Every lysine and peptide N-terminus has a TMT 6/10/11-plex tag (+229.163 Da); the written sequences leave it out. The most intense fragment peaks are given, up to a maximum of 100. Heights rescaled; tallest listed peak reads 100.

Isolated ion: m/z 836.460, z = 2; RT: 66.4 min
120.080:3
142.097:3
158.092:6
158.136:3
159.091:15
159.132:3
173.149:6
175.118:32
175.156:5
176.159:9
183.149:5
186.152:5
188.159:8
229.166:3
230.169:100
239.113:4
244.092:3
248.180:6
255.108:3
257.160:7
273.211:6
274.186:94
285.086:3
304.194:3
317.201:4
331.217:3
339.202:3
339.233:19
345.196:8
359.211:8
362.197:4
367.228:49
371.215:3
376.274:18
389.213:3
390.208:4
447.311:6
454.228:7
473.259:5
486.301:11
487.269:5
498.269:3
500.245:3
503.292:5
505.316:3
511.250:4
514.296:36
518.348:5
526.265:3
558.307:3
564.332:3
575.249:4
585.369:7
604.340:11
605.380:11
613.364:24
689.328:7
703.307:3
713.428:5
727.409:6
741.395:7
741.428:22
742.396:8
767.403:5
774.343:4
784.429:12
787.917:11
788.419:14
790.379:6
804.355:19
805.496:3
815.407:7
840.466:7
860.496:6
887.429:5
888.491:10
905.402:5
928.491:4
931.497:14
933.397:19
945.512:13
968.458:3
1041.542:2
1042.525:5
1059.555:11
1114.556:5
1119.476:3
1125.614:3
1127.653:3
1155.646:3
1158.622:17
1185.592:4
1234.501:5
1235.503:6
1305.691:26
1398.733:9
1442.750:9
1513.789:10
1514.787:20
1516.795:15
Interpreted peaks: 175.118: y1, 274.186: y2, 389.213: y3, 727.409: y6, 784.429: y7, 931.497: y8, 1059.555: y9, 1158.622: y10, 1305.691: y11, 367.228: b1, 514.296: b2, 613.364: b3, 741.428: b4, 888.491: b5, 945.512: b6, 473.259: b6++, 1155.646: b8, 1398.733: b10, 158.092: y1-NH3, 257.160: y2-NH3, 500.245: y4-NH3, 767.403: y7-NH3, 1041.542: y9-H2O, 1042.525: y9-NH3, 928.491: b6-NH3, 339.233: a1, 486.301: a2, 585.369: a3, 713.428: a4, 860.496: a5, 1127.653: a8, 244.092: int(QD), 339.202: int(PIQ), 454.228: int(PIQD), 120.080: Imm-F, 230.169: whole tag
Best match: HFVQFGPIQDVR
Confidence: very strong
Calculated mass: 1670.9096 Da
From protein: RE71384p (Rox8, Q8SZP5)
Position in protein: 241-252
Taxon: Drosophila melanogaster
Stretches of unproven order: P7-I8

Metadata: The specimen is from Drosophila melanogaster. The sample: run type: fraction series; strain: w1118; material: thorax (skeletal muscle), male; mixed conditions: age 1 week and 8 weeks; fraction: 4. Proteins were digested with trypsin. Measured on Orbitrap Fusion (HCD).